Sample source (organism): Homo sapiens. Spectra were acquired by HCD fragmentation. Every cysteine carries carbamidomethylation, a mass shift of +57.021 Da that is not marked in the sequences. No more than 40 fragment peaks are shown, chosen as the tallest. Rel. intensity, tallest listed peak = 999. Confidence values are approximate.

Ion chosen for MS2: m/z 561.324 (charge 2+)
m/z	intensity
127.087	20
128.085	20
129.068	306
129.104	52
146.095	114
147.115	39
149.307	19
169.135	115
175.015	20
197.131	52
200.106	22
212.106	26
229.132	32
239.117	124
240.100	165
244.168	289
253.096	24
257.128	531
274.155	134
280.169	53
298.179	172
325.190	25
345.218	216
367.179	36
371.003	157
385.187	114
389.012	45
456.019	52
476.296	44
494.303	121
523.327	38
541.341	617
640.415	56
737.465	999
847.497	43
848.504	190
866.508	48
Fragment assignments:
* 147.115 = y1
* 244.168 = y2
* 345.218 = y3
* 541.341 = y5
* 640.415 = y6
* 737.465 = y7
* 129.068 = b2
* 257.128 = b3
* 385.187 = b4
* 129.104 = y1-H2O
* 523.327 = y5-H2O
* 848.504 = y8-NH3
* 239.117 = b3-H2O
* 240.100 = b3-NH3
* 367.179 = b4-H2O
* 229.132 = a3
* 169.135 = int(PV-CO)
* 197.131 = int(PV)
* 200.106 = int(AQ)
* 280.169 = int(PVT-H2O)
* 298.179 = int(PVT)
* 325.190 = int(QPV)
* 494.303 = int(PVPVT)
Ranking:
#1 GAQQPVPVTPK: very strong
Taxon: Homo sapiens
Precursor neutral mass: 1120.633 Da